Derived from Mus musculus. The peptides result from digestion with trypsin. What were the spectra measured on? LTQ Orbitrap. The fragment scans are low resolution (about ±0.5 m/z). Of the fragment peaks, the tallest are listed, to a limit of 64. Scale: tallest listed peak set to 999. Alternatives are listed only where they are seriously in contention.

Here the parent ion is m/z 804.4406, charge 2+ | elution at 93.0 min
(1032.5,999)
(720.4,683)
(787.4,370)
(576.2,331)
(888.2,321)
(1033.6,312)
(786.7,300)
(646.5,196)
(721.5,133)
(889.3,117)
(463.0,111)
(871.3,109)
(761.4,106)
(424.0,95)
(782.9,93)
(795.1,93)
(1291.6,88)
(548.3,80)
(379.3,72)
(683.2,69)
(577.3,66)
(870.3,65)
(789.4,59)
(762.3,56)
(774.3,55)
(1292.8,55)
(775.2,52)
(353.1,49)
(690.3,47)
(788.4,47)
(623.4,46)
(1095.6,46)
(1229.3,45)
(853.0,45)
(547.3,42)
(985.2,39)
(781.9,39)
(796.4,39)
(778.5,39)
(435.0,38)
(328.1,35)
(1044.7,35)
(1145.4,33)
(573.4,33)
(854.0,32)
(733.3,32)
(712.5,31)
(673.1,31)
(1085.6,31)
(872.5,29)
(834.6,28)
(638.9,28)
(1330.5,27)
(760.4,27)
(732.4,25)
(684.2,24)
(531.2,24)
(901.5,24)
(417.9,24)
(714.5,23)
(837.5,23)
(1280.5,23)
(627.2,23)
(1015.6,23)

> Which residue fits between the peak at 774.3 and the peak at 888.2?
gap=113.9; residue=asparagine (N); residue mass=114.0

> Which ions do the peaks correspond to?
y2 (328.1) | y5 (623.4) | y6 (720.4) | y9 (1032.5) | y10 (1145.4) | y10++ (573.4) | b4 (463.0) | b5 (576.2) | b6 (673.1) | b7 (774.3) | b8 (888.2) | b9 (985.2) | b12 (1280.5) | b8-H2O (870.3) | b8-NH3 (871.3) | a4 (435.0) | a5 (548.3) | parent-H2O++ (795.1) | b5 M+1 (577.3) | y6 M+1 (721.5) | b8 M+1 (889.3) | y9 M+1 (1033.6)

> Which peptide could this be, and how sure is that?
AIFMIPTNPPPTFR(+6) - 99%

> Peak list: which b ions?
b4, b5, b6, b7, b8, b9 and b12.

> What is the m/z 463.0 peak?
For m/z 463.0, the assignment is b4: the first 4 residues (AIFM), charge 1+.

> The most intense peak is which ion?
The signal at m/z 1032.5 corresponds to y9, namely the last 9 residues (PTNPPPTFR), charge 1+.